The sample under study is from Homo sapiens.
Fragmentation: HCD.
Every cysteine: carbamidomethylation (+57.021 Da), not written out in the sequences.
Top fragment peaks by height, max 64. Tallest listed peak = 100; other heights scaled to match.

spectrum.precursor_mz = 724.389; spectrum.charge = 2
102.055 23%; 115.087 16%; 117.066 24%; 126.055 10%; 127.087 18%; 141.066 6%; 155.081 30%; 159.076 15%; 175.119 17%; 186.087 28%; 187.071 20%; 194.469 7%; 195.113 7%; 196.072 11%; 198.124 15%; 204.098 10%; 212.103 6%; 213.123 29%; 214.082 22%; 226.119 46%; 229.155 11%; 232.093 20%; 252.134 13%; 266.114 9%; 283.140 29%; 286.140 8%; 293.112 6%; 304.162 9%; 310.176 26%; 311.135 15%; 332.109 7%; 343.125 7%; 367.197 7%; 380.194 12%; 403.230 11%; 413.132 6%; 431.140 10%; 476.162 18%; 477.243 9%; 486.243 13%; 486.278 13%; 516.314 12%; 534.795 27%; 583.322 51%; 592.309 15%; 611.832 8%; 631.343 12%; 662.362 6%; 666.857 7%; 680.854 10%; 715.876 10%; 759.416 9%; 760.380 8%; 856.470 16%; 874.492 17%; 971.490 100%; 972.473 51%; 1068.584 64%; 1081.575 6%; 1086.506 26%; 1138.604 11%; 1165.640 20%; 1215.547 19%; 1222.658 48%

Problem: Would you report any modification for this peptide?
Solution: The answer is no.

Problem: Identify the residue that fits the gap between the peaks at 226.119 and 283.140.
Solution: The peaks are 57.021 apart, matching glycine (G) with residue mass 57.021.

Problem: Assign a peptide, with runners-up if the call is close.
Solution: PQGPPPPGKPQGPPP
Certainty: 99%

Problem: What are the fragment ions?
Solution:
  127.087 int GP-CO
  155.081 int GP
  186.087 int QG
  195.113 y2-H2O
  198.124 a2
  213.123 y2
  226.119 b2
  252.134 int GPP
  266.114 b3-NH3
  283.140 b3
  310.176 y3
  367.197 y4
  380.194 b4
  477.243 b5
  534.795 y11^2
  583.322 y12^2
  592.309 y6
  611.832 y13^2
  666.857 b14^2
  715.876 prec-NH3^2
  856.470 b9
  1068.584 y11
  1081.575 b11
  1138.604 b12
  1165.640 y12
  1222.658 y13